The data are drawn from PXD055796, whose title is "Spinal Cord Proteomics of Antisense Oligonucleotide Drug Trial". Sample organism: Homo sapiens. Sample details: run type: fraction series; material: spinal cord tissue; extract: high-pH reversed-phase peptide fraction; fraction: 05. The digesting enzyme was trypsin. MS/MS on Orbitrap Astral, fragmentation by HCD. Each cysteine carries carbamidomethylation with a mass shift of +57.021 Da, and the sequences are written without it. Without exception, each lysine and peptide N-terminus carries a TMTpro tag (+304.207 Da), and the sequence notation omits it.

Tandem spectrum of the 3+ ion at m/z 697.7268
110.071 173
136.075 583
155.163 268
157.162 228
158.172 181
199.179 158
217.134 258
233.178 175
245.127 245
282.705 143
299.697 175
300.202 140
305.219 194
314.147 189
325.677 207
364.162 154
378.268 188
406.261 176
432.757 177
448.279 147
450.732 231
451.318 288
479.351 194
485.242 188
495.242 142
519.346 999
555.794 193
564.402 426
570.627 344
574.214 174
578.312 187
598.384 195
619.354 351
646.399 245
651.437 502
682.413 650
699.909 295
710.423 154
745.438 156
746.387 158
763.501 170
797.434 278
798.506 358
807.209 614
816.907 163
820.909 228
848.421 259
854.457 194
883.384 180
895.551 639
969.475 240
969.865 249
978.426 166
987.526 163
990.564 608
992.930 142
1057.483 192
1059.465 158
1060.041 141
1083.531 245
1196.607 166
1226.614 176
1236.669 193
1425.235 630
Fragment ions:
| m/z | ion |
|---|---|
| 451.318 | y1 +K |
| 564.402 | y2 +L |
| 282.705 | y2^2 |
| 651.437 | y3 +S |
| 798.506 | y4 +F |
| 895.551 | y5 +P |
| 448.279 | y5^2 |
| 619.354 | y8^2 +DNL |
| 406.261 | b1 +T |
| 519.346 | b2 +L |
| 682.413 | b3 +Y |
| 797.434 | b4 +N[Deamidated] |
| 854.457 | b5 +G |
| 969.475 | b6 +D |
| 1083.531 | b7 +N |
| 1196.607 | b8 +L |
| 378.268 | a1 |
| 136.075 | Imm-Y |
Proposed peptides:
  TLYN[Deamidated]GDNLPFSLK: 99%
Modifications: deamidation on N4
Molecular formula: C84[13C]14H153N17[15N]4O28
Share of listed intensity explained: 39%
Bonds covered: 12 of 12
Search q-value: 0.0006
Protein match: Stonin-1 (STON1, Q9Y6Q2)
Species: Homo sapiens
Precursor neutral mass: 2090.159 Da
Stretches of unproven order: none